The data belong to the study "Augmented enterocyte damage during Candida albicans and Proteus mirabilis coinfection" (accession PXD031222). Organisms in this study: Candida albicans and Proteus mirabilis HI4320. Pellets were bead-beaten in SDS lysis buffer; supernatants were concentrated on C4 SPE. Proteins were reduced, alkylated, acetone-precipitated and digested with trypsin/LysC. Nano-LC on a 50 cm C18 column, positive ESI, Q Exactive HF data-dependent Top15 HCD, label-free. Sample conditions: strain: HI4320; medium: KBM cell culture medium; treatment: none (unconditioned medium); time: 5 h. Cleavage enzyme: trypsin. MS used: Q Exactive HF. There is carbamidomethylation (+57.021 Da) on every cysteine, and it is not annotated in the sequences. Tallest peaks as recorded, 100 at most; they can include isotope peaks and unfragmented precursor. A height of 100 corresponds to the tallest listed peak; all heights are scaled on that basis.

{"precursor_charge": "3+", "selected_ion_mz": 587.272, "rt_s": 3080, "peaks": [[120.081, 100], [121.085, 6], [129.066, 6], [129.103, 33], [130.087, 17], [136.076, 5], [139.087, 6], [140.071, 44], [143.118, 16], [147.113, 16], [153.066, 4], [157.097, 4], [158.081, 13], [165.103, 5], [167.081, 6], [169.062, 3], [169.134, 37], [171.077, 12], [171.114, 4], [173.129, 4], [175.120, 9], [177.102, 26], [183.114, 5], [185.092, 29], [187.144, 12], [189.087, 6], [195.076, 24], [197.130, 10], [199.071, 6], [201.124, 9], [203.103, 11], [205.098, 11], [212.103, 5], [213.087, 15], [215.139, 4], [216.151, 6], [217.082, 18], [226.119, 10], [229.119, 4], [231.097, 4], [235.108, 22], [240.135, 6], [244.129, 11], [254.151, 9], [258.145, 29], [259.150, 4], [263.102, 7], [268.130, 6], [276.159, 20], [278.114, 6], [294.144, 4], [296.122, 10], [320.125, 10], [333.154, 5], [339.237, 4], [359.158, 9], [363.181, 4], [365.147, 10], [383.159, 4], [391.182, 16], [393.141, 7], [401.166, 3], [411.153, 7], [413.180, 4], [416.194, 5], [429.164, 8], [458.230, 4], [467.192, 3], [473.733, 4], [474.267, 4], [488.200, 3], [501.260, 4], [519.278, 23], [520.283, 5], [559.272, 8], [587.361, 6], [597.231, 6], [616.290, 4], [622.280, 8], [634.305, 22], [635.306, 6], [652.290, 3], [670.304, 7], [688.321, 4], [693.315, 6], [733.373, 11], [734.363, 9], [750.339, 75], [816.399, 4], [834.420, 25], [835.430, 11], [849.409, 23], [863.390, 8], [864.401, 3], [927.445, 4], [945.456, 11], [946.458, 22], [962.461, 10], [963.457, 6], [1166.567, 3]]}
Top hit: ETTDFGFQTVDKDEK
Probability correct: 99%
Chemical formula: C76H114N18O30
Theoretical neutral mass: 1758.7948 Da
Explained intensity: 38%
Bonds covered: 9 of 14
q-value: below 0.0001
Protein match: Ubiquinone/menaquinone biosynthesis C-methyltransferase UbiE (ubiE, B4EWC9)
Protein positions: 7-21
Protein's organism: Proteus mirabilis
Order taken from the database: E1-T2, T3-F5, G6-Q8
Peak labels: immonium F 120.081, immonium F M+1 121.085, y1-H2O 129.103, y1-NH3 130.087, y1 147.113, a2 203.103, b2-H2O 213.087, b2 231.097, y2-H2O 258.145, y2-H2O M+1 259.150, y2 276.159, int(DFG) 320.125, int(GFQ) 333.154, int(DKD) 359.158, y3 391.182, b4-H2O 429.164, int(DFGF) 467.192, int(DKDE) 488.200, y4 519.278, y4 M+1 520.283, y5-H2O 616.290, y5 634.305, y5 M+1 635.306, y6 733.373, y7 834.420, y7 M+1 835.430, y8-NH3 945.456, y10 1166.567
Further peaks fit a co-eluting peptide: IDPVGACVGMR/2 at m/z 587.79, with y1 175.120, b2 229.119, y3 363.181, y5 622.280, y6 693.315, y7 750.339, y8 849.409, y9 946.458